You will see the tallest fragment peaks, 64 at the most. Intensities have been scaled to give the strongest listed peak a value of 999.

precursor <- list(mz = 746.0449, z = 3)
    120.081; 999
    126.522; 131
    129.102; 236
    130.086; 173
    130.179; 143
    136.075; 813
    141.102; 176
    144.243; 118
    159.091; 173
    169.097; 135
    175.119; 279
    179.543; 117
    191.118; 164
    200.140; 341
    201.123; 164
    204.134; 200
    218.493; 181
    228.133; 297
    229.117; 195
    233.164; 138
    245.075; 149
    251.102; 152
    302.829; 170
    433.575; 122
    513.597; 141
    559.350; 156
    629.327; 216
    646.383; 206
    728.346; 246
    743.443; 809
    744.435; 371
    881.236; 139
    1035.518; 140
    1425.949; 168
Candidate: NILNADFIADDYQPSAILSR, 90%
Precursor error: -1.9 ppm; Share of listed intensity explained: 49%; Backbone bonds with an ion: 5 of 19; Protein match: Protease 3 (ptrA, B4F2F8); Species: Proteus mirabilis; Order taken from the database: N1-I2, L3-Q13, A16-S19
Marked peaks:
    120.081; 999 immonium F
    126.522; 131 unassigned
    129.102; 236 unassigned
    130.086; 173 unassigned
    130.179; 143 unassigned
    136.075; 813 immonium Y
    141.102; 176 unassigned
    144.243; 118 unassigned
    159.091; 173 unassigned
    169.097; 135 unassigned
    175.119; 279 y(1)
    179.543; 117 unassigned
    191.118; 164 unassigned
    200.140; 341 a(2)
    201.123; 164 int LS
    204.134; 200 unassigned
    218.493; 181 unassigned
    228.133; 297 b(2)
    229.117; 195 unassigned
    233.164; 138 unassigned
    245.075; 149 unassigned
    251.102; 152 unassigned
    302.829; 170 unassigned
    433.575; 122 unassigned
    513.597; 141 unassigned
    559.350; 156 y(5)
    629.327; 216 unassigned
    646.383; 206 y(6)
    728.346; 246 unassigned
    743.443; 809 y(7)
    744.435; 371 unassigned
    881.236; 139 unassigned
    1035.518; 140 unassigned
    1425.949; 168 unassigned

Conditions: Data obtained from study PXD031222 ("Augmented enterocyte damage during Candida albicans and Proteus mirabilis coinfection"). Species in the dataset: Candida albicans and Proteus mirabilis HI4320. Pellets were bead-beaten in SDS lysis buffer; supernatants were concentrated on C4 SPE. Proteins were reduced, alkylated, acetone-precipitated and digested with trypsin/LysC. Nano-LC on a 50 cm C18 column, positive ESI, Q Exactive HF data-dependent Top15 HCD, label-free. The sample: strain: HI4320; medium: KBM cell culture medium; treatment: none (unconditioned medium); time: 5 h. Peptides were generated by digestion with trypsin. Instrument | Q Exactive HF.